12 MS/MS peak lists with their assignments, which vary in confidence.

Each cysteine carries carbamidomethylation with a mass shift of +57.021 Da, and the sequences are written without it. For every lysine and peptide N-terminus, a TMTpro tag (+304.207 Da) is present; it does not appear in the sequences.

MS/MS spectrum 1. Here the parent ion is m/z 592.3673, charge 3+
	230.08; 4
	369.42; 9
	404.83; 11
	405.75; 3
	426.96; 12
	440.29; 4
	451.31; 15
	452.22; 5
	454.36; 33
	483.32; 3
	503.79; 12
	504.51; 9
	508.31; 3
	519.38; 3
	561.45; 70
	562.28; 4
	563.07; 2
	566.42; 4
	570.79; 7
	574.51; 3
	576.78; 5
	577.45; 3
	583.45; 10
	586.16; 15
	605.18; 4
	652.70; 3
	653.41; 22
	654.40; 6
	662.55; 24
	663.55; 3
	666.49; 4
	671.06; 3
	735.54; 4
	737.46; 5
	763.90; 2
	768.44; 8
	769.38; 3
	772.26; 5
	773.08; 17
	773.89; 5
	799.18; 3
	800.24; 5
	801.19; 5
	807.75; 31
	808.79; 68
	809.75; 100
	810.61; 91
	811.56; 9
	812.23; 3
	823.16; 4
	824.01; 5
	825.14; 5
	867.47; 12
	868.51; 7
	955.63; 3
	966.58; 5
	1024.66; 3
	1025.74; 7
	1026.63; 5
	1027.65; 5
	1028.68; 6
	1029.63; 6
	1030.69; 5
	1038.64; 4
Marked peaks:
y1+ +K	451.31
y2+ +D	566.42
y3+ +S	653.41
y4+ +D	768.44
y5+ +V	867.47
y6+ +V	966.58
y7++ +A	519.38
b1+ +K	737.46
b1++	369.42
b2++ +A	404.83
b3++ +V	454.36
b4++ +V	503.79
b5++ +D	561.45
b7++ +SD	662.55
precursor-H2O+++	586.16
y1+ isotope	452.22
y3+ isotope	654.40
y4+ isotope	769.38
y5+ isotope	868.51
Top hit: KAVVDSDK via the M+1 peak
Probability: 0.99
Mods: only the fixed ones
Theoretical neutral mass: 1773.0818 Da
Cleavages seen: 7 of 7
Residues whose order the peaks leave open: none

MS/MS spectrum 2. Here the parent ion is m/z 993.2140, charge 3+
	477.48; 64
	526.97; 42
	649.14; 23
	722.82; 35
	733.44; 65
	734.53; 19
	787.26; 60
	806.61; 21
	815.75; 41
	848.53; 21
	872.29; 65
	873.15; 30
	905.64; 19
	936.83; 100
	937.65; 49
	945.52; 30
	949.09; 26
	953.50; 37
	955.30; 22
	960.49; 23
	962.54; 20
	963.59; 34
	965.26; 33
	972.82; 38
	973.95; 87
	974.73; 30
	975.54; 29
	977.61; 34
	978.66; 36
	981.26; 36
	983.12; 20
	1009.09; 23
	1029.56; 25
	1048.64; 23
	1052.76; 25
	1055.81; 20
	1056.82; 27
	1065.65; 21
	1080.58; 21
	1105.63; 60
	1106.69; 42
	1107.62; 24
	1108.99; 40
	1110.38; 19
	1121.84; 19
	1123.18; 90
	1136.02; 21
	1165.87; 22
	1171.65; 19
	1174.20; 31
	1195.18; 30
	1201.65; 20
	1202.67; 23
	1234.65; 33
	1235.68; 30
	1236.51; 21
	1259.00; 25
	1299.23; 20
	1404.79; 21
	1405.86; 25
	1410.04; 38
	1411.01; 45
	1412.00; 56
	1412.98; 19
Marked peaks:
y7+	733.44
y8+ +D	848.53
y10+ +SI	1048.64
y11+ +G	1105.63
y12+ +E	1234.65
y14+ +GL	1404.79
b3+ +TKD	953.50
b3++	477.48
b4+ +V	1052.76
b4++	526.97
b6++ +PF	649.14
b8++ +FE	787.26
b9++ +G	815.75
b10++ +L	872.29
b11++ +E	936.83
b12++ +G	965.26
b17++	1201.65
y17-H2O++	905.64
y7+ isotope	734.53
y11+ isotope	1106.69
y12+ isotope	1235.68
Top hit: TKDVPFFEGLEGSIDTGITVSR via the M+1 peak
Probability: 0.99
Mods: only the fixed ones
Theoretical neutral mass: 2975.6101 Da
Cleavages seen: 11 of 21
Residues whose order the peaks leave open: T1-D3, P5-F6, F7-E8, S13-I14, T16-G17, I18-R22

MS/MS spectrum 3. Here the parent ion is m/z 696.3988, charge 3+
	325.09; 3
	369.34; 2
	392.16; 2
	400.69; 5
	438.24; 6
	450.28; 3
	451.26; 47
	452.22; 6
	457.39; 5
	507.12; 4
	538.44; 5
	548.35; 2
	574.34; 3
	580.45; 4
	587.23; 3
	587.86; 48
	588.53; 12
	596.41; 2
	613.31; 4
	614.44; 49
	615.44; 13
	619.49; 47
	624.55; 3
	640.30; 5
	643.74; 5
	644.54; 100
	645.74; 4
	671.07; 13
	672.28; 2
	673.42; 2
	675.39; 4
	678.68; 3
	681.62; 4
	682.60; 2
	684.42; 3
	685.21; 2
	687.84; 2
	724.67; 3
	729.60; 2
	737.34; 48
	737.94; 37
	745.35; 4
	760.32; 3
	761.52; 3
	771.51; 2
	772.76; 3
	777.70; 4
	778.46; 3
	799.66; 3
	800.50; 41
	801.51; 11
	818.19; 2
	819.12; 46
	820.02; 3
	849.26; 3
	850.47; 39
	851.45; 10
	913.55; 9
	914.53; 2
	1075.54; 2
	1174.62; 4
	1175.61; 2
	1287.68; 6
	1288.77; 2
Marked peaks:
y1+ +K	451.26
y2+ +Y	614.44
y3+ +W	800.50
y3++	400.69
y4+ +I	913.55
y4++	457.39
y7++ +PQV	619.49
y9++ +PI	724.67
b3+ +N[+0.9840]GY	640.30
b4+ +P	737.34
b5+ +I	850.47
b7+ +PQ	1075.54
b7++	538.44
b8+ +V	1174.62
b8++	587.86
b9+ +I	1287.68
b9++	644.54
b11++ +WY	819.12
y2-H2O+	596.41
y1+ isotope	452.22
y2+ isotope	615.44
y3+ isotope	801.51
b5+ isotope	851.45
y4+ isotope	914.53
b8+ isotope	1175.61
b9+ isotope	1288.77
Top hit: N[+0.9840]GYPIPQVIWYK
Probability: 0.95
Mods: deamidation on N1
Theoretical neutral mass: 2086.1748 Da
Cleavages seen: 8 of 11
Residues whose order the peaks leave open: N1-Y3, P6-Q7

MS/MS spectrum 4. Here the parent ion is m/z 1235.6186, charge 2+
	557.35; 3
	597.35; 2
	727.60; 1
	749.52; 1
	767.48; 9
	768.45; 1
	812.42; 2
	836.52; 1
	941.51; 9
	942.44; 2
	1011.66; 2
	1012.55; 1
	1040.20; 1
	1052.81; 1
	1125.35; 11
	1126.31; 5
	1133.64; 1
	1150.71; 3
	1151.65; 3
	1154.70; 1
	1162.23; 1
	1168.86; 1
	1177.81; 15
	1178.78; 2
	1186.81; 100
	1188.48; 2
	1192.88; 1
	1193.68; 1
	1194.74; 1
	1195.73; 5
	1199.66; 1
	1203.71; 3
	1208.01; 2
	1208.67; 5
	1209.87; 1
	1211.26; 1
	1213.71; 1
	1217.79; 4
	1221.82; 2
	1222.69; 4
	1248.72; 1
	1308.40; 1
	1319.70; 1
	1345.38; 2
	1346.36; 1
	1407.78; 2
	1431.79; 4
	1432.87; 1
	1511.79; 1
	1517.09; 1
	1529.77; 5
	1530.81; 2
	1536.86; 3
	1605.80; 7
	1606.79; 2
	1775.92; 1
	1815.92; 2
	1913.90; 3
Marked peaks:
y5+	557.35
y7+ +PL	767.48
y14+	1529.77
b2+ +YE	597.35
b5+ +SQE	941.51
b7+ +PL	1151.65
b8+ +A	1222.69
b10+ +GQ	1407.78
b11+ +E	1536.86
b14+ +S[+79.9663]PL	1913.90
y8-H3PO4+	836.52
y11-H3PO4+	1150.71
y14-H3PO4+	1431.79
y17-H3PO4+	1775.92
b12-H3PO4+	1605.80
b14-H3PO4+	1815.92
precursor-H3PO4++	1186.81
y7+ isotope	768.45
b5+ isotope	942.44
y14-H3PO4+ isotope	1432.87
y14+ isotope	1530.81
b12-H3PO4+ isotope	1606.79
Top hit: YESQEPLAGQES[+79.9663]PLPLATR
Probability: 0.99
Mods: phosphorylation on S12
Theoretical neutral mass: 2469.2113 Da
Cleavages seen: 8 of 18
Residues whose order the peaks leave open: Y1-E2, S3-E5, P6-L7, G9-Q10, P13-L14, P15-R19

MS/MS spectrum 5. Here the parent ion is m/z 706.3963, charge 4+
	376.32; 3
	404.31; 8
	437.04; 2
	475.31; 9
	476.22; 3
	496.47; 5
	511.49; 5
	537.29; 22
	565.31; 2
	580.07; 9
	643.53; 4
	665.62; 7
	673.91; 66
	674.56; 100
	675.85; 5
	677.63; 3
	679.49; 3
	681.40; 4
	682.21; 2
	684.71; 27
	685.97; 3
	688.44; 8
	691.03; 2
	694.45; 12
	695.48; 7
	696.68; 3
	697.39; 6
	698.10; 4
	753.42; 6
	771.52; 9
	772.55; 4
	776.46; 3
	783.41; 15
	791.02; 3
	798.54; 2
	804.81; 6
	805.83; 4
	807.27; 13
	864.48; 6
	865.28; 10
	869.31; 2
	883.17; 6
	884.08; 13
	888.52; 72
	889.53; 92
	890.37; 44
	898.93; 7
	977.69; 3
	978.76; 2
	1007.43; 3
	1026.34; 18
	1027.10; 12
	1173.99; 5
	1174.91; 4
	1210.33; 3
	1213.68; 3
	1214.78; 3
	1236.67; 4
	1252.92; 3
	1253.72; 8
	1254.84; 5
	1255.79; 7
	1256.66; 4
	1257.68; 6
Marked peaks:
y2+ +NK	565.31
y3+ +E	694.45
y9+++	537.29
y10+++ +E	580.07
y12++ +SE	977.69
y13++ +P	1026.34
y16+++ +PAQ	783.41
b1+ +V	404.31
b2+ +A	475.31
b4+ +PA	643.53
b5+ +Q	771.52
b9+	1213.68
a1+	376.32
b11++ or y13+++	684.71
b2+ isotope	476.22
b5+ isotope	772.55
b9+ isotope	1214.78
Top hit: VAPAQPSEEGPGRKDENK via the M+1 peak
Probability: 0.98
Mods: only the fixed ones
Theoretical neutral mass: 2820.5552 Da
Cleavages seen: 9 of 17
Residues whose order the peaks leave open: P3-A4, S7-E8, G10-D15, N17-K18

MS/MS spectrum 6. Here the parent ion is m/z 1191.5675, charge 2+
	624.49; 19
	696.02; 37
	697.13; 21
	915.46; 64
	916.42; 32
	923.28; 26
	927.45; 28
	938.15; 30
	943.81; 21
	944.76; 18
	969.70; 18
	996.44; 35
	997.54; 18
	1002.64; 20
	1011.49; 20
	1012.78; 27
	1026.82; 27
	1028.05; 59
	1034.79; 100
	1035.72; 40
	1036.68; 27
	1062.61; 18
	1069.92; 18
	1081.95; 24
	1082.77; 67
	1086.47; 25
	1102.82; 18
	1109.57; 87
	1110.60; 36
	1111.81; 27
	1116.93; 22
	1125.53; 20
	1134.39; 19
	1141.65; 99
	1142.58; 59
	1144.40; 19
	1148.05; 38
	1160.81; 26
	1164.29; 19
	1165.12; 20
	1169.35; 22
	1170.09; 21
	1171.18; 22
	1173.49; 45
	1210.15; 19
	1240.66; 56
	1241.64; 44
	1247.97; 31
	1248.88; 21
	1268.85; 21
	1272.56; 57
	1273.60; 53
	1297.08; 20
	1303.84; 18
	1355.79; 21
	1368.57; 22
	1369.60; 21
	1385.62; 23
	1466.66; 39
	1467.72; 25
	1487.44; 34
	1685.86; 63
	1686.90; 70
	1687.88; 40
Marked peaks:
y8+	915.46
y10+ +PE	1141.65
y11+ +M	1272.56
y12+ +I	1385.62
b7+	996.44
b8+ +I	1109.57
b9+ +M	1240.66
b11+ +PE	1466.66
y8+ isotope	916.42
b7+ isotope	997.54
b8+ isotope	1110.60
y10+ isotope	1142.58
b9+ isotope	1241.64
y11+ isotope	1273.60
b11+ isotope	1467.72
Top hit: CSVCGGAIMPEPGQEETVR via the M+1 peak
Probability: 0.60

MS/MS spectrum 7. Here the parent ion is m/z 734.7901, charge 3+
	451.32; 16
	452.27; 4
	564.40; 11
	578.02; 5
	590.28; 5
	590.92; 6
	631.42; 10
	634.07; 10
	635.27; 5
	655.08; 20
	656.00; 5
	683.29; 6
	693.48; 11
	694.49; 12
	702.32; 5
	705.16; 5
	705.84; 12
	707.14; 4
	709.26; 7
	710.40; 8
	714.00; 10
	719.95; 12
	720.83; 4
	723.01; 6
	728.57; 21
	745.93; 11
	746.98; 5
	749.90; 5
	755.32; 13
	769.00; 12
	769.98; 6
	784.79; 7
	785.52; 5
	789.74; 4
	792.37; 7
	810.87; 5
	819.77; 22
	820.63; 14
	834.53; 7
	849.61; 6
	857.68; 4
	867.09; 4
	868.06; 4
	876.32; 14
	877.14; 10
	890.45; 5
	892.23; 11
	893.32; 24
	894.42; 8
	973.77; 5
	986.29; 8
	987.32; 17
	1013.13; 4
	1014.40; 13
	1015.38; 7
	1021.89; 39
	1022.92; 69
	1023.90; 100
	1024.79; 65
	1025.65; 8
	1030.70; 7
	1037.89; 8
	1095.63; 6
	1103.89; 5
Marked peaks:
y1+ +K	451.32
y2+ +L	564.40
y3+ +E	693.48
y4+ +V	792.37
b6++	655.08
b7++ +T	705.84
b8++ +V	755.32
b9++ +E	819.77
b10++ +L	876.32
b8-H2O++	745.93
y1+ isotope	452.27
Top hit: LSELKETVELK via the M+1 peak
Probability: 0.99
Mods: only the fixed ones
Theoretical neutral mass: 2200.3500 Da
Cleavages seen: 5 of 10
Residues whose order the peaks leave open: L1-E6

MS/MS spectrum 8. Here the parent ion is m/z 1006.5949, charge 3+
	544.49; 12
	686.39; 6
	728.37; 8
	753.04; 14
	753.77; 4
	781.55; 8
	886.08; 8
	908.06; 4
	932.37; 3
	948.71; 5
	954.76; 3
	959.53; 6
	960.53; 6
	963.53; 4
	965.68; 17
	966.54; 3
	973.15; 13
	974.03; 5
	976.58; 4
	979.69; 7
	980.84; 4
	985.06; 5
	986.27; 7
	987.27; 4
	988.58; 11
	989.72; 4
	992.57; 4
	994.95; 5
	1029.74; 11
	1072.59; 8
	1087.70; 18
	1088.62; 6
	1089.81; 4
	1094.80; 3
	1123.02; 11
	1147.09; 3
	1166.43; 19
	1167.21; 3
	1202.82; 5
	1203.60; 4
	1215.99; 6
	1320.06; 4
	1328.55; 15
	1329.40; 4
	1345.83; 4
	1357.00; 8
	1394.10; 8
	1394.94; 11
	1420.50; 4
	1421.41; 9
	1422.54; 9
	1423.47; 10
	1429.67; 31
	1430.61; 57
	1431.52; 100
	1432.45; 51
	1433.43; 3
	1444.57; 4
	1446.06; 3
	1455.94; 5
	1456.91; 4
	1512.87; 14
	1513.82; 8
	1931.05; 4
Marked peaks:
y6+	988.58
y7+ +V	1087.70
y7++	544.49
y8+ +D	1202.82
y11+ +PGV	1455.94
y11++	728.37
y12+ +G	1512.87
y13++ +K	973.15
y14++ +L	1029.74
y16++ +GE	1123.02
y17++ +S	1166.43
y18++ +V	1215.99
y20++ +PQ	1328.55
y20+++	886.08
b4+	686.39
b7+ +SGE	959.53
b8+ +L	1072.59
b9++ +K	753.04
b10++ +G	781.55
b13++ +PGV	908.06
b14++ +D	965.68
y6+ isotope	989.72
y7+ isotope	1088.62
y11+ isotope	1456.91
y12+ isotope	1513.82
Top hit: GPQVSGELKGPGVDVNLKGPR via the M+1 peak
Probability: 0.98
Mods: only the fixed ones
Theoretical neutral mass: 3015.7651 Da
Cleavages seen: 11 of 20
Residues whose order the peaks leave open: P2-Q3, G6-E7, P11-V13, N16-R21

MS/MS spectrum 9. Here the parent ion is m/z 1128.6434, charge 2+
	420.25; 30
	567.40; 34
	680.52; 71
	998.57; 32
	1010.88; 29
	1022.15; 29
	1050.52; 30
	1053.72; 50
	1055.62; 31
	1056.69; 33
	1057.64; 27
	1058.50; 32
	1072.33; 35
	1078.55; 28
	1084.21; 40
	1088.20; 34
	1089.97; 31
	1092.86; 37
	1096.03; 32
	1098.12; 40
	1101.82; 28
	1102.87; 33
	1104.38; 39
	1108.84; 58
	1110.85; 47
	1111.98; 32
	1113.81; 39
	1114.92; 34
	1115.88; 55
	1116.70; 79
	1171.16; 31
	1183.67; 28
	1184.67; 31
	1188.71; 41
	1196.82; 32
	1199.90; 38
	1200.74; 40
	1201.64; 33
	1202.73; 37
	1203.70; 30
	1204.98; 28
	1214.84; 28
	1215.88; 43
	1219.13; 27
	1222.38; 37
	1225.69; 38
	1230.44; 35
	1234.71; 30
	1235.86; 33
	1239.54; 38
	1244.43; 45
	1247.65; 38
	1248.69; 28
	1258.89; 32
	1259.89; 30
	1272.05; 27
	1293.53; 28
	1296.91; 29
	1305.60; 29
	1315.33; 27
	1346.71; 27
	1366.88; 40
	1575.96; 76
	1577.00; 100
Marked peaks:
y5+	998.57
y6+ +G	1055.62
y7+ +F	1202.73
y10+ +PLY	1575.96
b1+ +D	420.25
b2+ +F	567.40
b3+ +L	680.52
b6+ +PLY	1053.72
b7+ +F	1200.74
b7-NH3+	1183.67
b7+ isotope	1201.64
y7+ isotope	1203.70
Top hit: DFLPLYFGWFLTK via the M+1 peak
Probability: 0.65

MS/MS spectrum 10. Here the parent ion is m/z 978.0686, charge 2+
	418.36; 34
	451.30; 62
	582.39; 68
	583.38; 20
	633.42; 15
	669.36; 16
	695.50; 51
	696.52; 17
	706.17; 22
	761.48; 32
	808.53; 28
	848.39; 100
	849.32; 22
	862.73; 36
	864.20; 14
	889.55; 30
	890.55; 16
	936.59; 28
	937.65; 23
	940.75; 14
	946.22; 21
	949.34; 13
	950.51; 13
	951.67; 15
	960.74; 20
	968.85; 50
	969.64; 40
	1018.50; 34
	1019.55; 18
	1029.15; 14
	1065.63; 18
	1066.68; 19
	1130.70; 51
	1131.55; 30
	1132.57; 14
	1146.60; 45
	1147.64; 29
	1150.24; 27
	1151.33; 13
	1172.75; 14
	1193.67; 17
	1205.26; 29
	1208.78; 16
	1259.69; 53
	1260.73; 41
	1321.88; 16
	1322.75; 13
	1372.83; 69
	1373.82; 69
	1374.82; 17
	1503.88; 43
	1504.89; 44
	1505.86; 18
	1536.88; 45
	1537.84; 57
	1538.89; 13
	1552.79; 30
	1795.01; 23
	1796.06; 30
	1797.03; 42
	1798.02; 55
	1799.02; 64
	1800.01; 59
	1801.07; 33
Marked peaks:
y1+ +K	451.30
y2+ +M	582.39
y3+ +L	695.50
y4+ +L	808.53
y5+ +Q	936.59
y6+ +E	1065.63
y7+ +Q	1193.67
y8+ +Q	1321.88
y10+ +SQ	1536.88
b1+ +I	418.36
b3+ +SQ	633.42
b4+ +Q	761.48
b5+ +Q	889.55
b6+ +E	1018.50
b7+ +Q	1146.60
b8+ +L	1259.69
b9+ +L	1372.83
b10+ +M	1503.88
precursor-H2O++	968.85
y2+ isotope	583.38
y3+ isotope	696.52
b5+ isotope	890.55
b6+ isotope	1019.55
b7+ isotope	1147.64
b8+ isotope	1260.73
y8+ isotope	1322.75
b9+ isotope	1373.82
b10+ isotope	1504.89
Top hit: ISQQQEQLLMK via the M+1 peak
Probability: 0.98
Mods: only the fixed ones
Theoretical neutral mass: 1953.1214 Da
Cleavages seen: 9 of 10
Residues whose order the peaks leave open: S2-Q3

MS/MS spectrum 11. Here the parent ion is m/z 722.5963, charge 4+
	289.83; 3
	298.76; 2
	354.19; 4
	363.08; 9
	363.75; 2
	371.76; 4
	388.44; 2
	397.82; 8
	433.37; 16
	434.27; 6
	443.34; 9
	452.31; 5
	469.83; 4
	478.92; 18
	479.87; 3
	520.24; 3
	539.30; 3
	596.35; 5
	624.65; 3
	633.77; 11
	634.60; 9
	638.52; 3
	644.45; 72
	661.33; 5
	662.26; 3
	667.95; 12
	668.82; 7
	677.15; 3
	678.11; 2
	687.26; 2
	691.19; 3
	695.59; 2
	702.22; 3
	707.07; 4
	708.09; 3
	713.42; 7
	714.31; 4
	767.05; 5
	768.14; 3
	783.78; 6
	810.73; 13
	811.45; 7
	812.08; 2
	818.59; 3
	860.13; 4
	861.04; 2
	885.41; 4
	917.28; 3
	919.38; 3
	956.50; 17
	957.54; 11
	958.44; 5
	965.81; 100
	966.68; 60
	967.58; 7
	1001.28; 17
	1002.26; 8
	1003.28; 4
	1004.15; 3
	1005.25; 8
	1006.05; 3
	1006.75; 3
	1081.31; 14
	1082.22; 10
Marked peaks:
y5+	433.37
y6+ +S	520.24
y13++	624.65
y16++ +VSV	767.05
y17++ +S	810.73
y18++ +V	860.13
y19++ +N	917.28
y20++ +P	965.81
y20+++	644.45
y21++ +A	1001.28
y21+++	667.95
y22++ +C	1081.31
b1+ +M[+15.9949]	452.31
b2+ +S	539.30
b3+ +G	596.35
b5+ +EC	885.41
b5++	443.34
b6+ +A	956.50
y15+++ or b6++	478.92
y5+ isotope	434.27
Top hit: M[+15.9949]SGECAPNVSVSVSTSHTTISGGGSR via the M+2 peak
Probability: 0.50
Other possibilities: M[+15.9949]SGECAPN[+0.9840]VSVSVSTSHTTISGGGSR via the M+1 peak - 0.45

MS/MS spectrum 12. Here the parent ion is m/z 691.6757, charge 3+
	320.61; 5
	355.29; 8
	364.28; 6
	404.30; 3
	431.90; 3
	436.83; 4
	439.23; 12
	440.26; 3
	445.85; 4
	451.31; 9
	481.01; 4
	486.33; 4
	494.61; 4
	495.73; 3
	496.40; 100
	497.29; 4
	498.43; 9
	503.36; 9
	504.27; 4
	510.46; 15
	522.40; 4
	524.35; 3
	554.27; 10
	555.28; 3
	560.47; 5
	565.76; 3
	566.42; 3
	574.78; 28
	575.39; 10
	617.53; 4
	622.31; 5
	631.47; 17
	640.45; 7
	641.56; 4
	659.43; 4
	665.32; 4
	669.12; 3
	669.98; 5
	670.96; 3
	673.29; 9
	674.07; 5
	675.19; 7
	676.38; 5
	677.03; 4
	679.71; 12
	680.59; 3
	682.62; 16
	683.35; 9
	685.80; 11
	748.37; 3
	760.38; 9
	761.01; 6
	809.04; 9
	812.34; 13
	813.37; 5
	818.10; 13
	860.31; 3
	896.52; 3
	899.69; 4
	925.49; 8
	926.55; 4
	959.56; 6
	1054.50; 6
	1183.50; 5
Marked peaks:
y3+ +YTR	439.23
y4+ +N[+0.9840]	554.27
y5+ +E	683.35
y6+ +E	812.34
y7+ +L	925.49
y8+ +E	1054.50
y9+ +E	1183.50
b1+ +V	404.30
b2+ +V	503.36
b3+ +H	640.45
b4++ +S	364.28
b6++ +YE	510.46
b7++ +E	574.78
b8++ +L	631.47
b10++ +EE	760.38
b11++ +N[+0.9840]	818.10
b11-H2O++	809.04
precursor-H2O+++	685.80
y3+ isotope	440.26
b2+ isotope	504.27
y4+ isotope	555.28
y6+ isotope	813.37
y7+ isotope	926.55
Top hit: VVHSYEELEEN[+0.9840]YTR
Probability: 0.99
Mods: deamidation on N11
Theoretical neutral mass: 2072.0023 Da
Cleavages seen: 11 of 13
Residues whose order the peaks leave open: Y12-R14

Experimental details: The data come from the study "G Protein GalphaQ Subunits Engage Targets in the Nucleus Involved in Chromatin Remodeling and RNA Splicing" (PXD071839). The sample is from Homo sapiens. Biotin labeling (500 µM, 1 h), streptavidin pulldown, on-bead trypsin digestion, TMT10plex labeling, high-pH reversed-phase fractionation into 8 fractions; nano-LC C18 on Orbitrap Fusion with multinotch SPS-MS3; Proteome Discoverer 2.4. Cleaved with trypsin. The spectra come from Orbitrap Fusion, and fragmentation was by CID. Low-resolution MS/MS; allow 0.5 m/z on fragment masses.